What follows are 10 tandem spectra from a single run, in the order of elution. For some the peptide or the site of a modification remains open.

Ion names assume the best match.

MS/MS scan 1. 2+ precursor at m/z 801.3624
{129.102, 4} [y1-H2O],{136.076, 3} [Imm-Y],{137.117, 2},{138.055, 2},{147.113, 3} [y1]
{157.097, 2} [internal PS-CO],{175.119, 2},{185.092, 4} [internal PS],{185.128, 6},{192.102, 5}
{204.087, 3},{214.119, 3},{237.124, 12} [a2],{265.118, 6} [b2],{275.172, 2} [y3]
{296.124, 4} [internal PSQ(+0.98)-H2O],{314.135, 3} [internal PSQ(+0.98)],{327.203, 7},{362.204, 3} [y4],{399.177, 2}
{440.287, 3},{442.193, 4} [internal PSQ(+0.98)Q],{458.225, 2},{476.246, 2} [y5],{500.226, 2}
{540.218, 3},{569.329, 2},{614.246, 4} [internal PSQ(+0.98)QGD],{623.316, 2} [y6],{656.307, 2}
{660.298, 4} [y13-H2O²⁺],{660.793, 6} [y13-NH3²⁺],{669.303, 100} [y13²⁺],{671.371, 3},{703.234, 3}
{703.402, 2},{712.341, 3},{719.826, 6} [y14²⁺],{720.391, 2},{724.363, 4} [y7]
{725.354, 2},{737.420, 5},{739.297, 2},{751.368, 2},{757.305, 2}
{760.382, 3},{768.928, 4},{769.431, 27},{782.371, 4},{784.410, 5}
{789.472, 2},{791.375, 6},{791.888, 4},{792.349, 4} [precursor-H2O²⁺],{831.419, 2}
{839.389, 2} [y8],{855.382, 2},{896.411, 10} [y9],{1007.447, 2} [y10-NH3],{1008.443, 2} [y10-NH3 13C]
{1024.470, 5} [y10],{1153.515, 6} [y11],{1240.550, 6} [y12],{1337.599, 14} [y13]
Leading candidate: YTPSQ(+0.98)QGDTFNSGAK [98%]
Modifications: deamidation on Q5 | Elemental formula: C68H100N18O27 | Residues whose order the peaks leave open: G13-A14

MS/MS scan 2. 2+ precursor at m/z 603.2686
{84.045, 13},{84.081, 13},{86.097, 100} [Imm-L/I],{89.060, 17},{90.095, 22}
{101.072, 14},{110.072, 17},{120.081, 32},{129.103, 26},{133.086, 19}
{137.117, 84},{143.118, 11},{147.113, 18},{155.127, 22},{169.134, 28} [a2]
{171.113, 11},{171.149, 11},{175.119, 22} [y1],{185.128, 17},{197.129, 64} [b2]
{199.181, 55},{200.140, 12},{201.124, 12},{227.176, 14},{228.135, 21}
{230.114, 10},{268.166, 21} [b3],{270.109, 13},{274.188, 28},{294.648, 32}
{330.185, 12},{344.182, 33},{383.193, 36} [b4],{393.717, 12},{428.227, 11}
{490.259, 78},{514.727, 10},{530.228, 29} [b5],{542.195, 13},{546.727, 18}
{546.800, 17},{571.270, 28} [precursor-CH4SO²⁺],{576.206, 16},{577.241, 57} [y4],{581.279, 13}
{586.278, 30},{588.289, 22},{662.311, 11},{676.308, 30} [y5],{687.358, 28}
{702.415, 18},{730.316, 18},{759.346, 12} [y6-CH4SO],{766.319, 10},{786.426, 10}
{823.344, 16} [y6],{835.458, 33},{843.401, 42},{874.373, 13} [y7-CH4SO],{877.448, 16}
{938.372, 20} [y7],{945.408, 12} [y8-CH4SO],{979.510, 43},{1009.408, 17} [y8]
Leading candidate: (+26.02)-LGADM(+15.99)VSC(+125.05)SR [90%]
Modifications: an acetaldehyde adduct on the N-terminus, oxidation on M5 and N-ethylmaleimide on C8 | Residues whose order the peaks leave open: L1-G2, S7-S9

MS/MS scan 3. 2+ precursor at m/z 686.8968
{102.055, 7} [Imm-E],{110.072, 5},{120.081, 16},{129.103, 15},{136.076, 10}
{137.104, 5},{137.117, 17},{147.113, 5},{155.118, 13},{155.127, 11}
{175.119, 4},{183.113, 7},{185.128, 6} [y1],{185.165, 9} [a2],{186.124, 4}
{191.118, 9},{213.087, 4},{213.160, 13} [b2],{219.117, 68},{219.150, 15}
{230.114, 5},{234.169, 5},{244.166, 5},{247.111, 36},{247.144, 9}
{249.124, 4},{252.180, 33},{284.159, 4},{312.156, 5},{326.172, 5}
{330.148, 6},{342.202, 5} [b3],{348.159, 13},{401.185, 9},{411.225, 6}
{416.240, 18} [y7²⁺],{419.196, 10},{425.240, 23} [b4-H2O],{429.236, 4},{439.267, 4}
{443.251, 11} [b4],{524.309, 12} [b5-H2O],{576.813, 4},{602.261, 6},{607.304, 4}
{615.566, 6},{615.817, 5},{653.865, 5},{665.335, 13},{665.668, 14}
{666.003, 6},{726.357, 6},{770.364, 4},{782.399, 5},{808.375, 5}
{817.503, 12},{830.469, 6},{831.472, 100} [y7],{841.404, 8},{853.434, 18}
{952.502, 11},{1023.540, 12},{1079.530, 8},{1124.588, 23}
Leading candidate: VIETVPPPQVQR(+10.01) [70%]

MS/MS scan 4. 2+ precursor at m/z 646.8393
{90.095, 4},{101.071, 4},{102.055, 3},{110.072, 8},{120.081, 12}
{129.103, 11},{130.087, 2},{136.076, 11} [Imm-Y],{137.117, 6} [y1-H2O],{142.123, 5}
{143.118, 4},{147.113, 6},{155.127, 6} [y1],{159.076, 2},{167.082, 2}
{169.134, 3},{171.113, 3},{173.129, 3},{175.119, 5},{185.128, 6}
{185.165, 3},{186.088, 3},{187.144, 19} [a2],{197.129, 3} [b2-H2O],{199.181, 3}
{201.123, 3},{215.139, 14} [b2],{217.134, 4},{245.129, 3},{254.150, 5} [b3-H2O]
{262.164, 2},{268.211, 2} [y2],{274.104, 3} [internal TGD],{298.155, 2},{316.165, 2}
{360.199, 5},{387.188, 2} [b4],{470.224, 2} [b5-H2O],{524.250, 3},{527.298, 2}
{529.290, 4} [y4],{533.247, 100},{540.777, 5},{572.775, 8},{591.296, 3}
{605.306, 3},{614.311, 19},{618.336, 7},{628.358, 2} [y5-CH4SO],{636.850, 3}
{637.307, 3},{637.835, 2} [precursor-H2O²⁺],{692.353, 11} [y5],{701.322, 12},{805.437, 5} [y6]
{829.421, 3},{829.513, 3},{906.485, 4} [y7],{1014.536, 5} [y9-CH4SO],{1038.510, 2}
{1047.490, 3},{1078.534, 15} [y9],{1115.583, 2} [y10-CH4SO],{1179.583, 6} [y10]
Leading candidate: ITGDTIYNM(+15.99)LK(+8.01) [99%]
Modifications: oxidation on M9 and a heavy SILAC label on K11 | Elemental formula: C50[13C]6H93N11[15N]2O19S | Residues whose order the peaks leave open: G3-D4, N8-M9

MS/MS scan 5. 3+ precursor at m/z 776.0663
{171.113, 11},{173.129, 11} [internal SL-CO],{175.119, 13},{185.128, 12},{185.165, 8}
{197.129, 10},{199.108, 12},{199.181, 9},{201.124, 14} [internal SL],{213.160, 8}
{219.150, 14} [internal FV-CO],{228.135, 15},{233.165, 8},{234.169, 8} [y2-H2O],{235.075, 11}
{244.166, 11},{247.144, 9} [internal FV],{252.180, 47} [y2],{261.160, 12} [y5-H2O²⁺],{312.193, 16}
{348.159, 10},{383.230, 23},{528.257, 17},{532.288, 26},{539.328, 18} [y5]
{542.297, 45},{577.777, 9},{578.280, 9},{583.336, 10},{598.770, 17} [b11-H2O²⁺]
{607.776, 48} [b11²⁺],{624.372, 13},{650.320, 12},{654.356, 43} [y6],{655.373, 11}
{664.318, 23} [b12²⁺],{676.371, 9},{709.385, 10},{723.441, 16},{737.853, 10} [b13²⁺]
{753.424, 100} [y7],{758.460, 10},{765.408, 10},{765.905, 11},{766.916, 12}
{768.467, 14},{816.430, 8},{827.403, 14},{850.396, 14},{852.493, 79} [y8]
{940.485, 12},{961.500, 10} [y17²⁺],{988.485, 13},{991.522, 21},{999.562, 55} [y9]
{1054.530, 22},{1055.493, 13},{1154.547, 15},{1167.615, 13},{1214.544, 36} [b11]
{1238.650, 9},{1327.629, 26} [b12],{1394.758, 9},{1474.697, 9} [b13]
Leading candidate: VGTFADK(+8.01)QDEDLFVVDSSLPK(+8.01) [90%]
Modifications: a heavy SILAC label on K7 and a heavy SILAC label on K21 | Elemental formula: C91[13C]12H160N20[15N]4O36 | Residues whose order the peaks leave open: V1-F4, A5-D11, S17-L19, P20-K21

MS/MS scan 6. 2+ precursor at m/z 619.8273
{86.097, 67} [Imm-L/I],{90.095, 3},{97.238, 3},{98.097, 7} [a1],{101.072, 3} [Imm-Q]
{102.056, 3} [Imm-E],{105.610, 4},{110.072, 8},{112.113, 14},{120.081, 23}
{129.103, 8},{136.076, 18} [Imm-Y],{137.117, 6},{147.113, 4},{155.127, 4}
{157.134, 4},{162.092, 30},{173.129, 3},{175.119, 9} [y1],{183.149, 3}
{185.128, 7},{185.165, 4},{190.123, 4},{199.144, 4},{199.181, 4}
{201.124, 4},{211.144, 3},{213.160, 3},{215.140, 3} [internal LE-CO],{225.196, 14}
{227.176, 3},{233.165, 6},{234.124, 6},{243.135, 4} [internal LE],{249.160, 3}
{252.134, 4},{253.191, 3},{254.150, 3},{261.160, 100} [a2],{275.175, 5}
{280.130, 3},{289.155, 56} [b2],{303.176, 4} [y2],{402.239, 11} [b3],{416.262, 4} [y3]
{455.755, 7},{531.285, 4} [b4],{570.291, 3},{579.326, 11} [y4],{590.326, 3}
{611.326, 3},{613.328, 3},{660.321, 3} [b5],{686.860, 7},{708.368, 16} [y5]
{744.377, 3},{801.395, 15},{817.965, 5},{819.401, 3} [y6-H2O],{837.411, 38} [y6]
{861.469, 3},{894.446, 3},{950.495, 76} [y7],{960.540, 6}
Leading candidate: (+26.02)-VYLEEYLQR [70%]

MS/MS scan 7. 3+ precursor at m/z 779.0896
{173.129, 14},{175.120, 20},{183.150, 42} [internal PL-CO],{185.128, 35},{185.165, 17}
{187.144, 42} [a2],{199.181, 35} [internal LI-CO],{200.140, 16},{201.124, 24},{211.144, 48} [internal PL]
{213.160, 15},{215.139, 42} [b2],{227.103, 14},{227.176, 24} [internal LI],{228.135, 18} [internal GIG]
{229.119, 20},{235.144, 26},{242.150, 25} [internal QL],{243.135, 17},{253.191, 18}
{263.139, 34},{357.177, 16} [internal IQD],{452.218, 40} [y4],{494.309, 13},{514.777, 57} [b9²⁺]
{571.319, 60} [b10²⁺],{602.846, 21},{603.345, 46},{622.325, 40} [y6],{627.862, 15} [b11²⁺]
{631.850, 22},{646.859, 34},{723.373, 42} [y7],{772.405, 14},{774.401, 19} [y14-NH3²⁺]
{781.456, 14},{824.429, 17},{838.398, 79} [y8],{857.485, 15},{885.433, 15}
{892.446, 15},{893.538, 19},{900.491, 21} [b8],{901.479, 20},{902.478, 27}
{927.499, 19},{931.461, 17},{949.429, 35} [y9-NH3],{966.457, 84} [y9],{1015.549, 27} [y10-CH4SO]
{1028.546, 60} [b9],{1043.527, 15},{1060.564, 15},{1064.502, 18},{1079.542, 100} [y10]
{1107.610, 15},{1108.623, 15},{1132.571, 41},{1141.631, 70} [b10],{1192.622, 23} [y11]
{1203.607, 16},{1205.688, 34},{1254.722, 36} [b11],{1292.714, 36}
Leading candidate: ITTDKPLMQLIIQDTGIGM(+15.99)TK via the M+2 peak [99%]
Modifications: oxidation on M19 | Elemental formula: C101H177N25O33S2 | Residues whose order the peaks leave open: I1-T2, T3-M8, G16-I17, G18-K21

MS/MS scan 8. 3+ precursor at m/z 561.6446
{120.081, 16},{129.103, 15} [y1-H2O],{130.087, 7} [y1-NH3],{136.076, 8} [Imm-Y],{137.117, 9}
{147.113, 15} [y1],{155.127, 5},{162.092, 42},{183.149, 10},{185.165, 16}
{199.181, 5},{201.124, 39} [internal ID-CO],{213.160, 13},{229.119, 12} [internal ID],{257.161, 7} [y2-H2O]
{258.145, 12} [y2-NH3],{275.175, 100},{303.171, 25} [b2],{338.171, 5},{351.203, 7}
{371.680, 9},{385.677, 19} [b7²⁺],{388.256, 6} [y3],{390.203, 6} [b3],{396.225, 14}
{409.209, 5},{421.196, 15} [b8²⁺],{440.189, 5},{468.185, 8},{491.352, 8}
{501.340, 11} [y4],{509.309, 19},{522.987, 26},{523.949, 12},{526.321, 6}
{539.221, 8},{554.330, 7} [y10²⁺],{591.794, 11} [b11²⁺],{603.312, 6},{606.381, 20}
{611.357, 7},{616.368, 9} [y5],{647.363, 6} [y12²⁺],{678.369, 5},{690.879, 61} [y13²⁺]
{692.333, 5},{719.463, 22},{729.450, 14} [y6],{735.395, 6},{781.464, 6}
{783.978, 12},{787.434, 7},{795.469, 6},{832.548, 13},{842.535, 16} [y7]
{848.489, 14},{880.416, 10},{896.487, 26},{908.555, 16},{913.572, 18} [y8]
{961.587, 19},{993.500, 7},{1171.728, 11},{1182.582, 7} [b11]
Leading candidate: (+26.02)-LYSADGHALIDLLQK [80%]

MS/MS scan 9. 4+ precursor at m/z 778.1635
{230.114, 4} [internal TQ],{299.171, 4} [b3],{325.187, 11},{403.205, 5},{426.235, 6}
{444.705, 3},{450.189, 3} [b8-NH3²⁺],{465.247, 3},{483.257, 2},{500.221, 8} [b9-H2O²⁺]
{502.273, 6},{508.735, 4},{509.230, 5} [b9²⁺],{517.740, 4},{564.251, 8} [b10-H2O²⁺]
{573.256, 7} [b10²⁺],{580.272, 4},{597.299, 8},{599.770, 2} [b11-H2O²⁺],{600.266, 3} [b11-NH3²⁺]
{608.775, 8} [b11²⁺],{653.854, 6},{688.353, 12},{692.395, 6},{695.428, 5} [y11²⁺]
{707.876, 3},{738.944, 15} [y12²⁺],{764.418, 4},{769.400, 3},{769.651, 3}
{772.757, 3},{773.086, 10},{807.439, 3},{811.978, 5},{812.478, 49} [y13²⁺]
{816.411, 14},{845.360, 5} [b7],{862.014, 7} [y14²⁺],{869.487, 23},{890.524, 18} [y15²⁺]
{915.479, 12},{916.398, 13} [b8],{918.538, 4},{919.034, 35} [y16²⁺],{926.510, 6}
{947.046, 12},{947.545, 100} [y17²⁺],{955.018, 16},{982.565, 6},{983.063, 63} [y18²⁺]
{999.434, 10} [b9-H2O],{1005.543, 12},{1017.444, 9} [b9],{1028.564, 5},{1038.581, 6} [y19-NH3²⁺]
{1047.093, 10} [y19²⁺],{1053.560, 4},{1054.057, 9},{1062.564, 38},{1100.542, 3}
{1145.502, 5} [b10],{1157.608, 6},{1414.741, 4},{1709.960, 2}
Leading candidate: ANLFHM(+15.99)DATQAGGGVFSFQR(+10.01)PVLLLLDR(+10.01) [90%]
Modifications: oxidation on M6, a heavy SILAC label on R20 and a heavy SILAC label on R28 | Elemental formula: C127[13C]12H217N31[15N]8O39S | Residues whose order the peaks leave open: A1-L3, F4-D7, F18-R28

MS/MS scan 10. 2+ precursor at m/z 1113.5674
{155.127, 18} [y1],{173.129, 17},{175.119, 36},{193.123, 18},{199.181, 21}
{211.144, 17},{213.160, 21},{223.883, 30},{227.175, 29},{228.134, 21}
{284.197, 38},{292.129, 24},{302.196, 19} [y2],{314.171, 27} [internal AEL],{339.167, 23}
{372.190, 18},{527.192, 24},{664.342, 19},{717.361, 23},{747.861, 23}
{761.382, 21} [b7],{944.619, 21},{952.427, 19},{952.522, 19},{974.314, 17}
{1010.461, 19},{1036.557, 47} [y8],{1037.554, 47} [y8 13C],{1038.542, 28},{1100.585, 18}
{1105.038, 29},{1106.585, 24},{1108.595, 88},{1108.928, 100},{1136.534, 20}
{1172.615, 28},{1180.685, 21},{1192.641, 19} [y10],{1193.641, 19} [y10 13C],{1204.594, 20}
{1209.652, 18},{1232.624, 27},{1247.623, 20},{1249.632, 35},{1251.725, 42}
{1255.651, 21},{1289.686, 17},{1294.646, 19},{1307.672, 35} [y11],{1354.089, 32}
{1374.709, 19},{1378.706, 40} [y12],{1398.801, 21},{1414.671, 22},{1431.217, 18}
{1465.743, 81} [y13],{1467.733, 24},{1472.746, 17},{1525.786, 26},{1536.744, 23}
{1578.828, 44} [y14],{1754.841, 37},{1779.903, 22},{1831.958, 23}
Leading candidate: GVYQAELSADGVYTQTLQFK(+8.01) [90%]
Modifications: a heavy SILAC label on K20 | Elemental formula: C94[13C]6H152N22[15N]2O33 | Residues whose order the peaks leave open: G1-E6, G11-V12, Y13-Q18

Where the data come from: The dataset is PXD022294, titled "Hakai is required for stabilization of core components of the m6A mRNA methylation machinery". The specimen is from Drosophila melanogaster. Sample conditions: strain: S2R+; material: cells; silac mix: Hakai knockdown (heavy) vs lacZ control knockdown (light), forward. Enzymatic digestion was performed using trypsin. Spectra from Q Exactive Plus, fragmentation method HCD.